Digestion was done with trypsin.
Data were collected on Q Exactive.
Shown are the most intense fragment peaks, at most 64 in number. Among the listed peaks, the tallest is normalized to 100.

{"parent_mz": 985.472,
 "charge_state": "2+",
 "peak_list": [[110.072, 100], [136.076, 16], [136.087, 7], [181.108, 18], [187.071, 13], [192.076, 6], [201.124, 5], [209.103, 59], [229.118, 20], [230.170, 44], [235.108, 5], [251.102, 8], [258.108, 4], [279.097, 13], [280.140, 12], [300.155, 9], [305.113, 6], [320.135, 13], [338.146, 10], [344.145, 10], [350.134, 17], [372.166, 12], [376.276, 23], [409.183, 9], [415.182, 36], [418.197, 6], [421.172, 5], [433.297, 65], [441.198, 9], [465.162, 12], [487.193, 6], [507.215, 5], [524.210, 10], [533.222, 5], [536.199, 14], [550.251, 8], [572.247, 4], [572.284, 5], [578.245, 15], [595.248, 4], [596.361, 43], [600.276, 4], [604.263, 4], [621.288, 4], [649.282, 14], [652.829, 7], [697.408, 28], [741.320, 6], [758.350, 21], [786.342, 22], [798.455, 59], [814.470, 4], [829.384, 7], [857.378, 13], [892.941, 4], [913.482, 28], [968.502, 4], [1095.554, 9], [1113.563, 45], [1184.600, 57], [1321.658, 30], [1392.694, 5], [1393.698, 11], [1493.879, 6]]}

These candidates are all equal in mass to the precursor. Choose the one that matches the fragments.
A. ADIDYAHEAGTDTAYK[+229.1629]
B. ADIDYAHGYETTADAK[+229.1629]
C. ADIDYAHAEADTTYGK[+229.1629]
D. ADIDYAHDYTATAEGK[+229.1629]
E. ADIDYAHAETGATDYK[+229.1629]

C: ADIDYAHAEADTTYGK[+229.1629].

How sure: 0.99
Fragment assignments: Imm-H = 110.072, Imm-Y = 136.076, internal AH-CO = 181.108, b2 = 187.071, internal DI-CO = 201.124, internal AH = 209.103, internal DI = 229.118, tag ion = 230.170, internal YA = 235.108, internal DY-CO = 251.102, internal DY = 279.097, internal AHA = 280.140, b3 = 300.155, internal HAE-H2O = 320.135, internal HAE = 338.146, internal DID = 344.145, internal DYA = 350.134, internal YAH = 372.166, y1 = 376.276, internal AHAE = 409.183, b4 = 415.182, y2 = 433.297, internal DYAH = 487.193, a5 = 550.251, b5 = 578.245, y3 = 596.361, a6 = 621.288, b6 = 649.282, y4 = 697.408, a7 = 758.350, b7 = 786.342, y5 = 798.455, a8 = 829.384, b8 = 857.378, y6 = 913.482, y8-H2O = 1095.554, y8 = 1113.563, y9 = 1184.600, y10 = 1321.658, y11 = 1392.694